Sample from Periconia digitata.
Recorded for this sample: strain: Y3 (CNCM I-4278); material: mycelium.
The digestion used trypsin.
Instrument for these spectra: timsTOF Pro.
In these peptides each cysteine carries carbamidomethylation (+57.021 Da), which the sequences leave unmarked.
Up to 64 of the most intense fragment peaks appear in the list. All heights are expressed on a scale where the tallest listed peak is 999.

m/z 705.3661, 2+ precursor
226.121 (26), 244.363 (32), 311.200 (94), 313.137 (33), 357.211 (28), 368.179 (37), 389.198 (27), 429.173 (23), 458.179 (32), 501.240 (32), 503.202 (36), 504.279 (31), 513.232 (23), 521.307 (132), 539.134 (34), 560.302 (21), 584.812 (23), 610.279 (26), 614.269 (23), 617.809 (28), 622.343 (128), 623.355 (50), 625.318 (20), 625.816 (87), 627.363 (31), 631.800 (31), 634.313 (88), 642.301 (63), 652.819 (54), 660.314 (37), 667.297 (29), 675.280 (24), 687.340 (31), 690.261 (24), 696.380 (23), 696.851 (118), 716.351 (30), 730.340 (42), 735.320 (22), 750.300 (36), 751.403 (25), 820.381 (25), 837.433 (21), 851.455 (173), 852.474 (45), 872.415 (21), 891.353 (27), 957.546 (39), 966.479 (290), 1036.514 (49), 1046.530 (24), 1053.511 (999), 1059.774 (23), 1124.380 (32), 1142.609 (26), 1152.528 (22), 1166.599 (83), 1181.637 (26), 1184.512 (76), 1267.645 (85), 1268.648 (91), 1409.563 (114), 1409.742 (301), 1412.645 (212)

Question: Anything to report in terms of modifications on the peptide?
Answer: Nope.

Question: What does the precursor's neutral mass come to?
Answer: It comes to 1408.718 Da, via (m/z − 1.00728) × 2.

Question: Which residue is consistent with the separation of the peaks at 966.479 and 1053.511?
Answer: With a residue mass of 87.032, serine (S) matches the gap of 87.032.

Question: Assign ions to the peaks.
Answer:
521.307,y4+
622.343,y5+
851.455,y7+
966.479,y8+
1053.511,y9+
1166.599,y10+
1267.645,y11+
357.211,b4+
660.314,b7+
504.279,y4-NH3+
625.318,y11-H2O++
625.816,y11-NH3++
226.121,b3-H2O+
642.301,b7-H2O+
696.851,precursor-NH3++
1268.648,y11+ isotope

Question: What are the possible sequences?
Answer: AATISDTQTFNIK [0.99]

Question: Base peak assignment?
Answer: Assignment for m/z 1053.511: y9+, i.e. the last 9 residues (SDTQTFNIK), charge 1+.

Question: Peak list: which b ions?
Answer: b4 and b7.

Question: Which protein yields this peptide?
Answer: Bleomycin hydrolase (PDIGIT_LOCUS3864, A0A9W4U6T5), residues 161 to 173.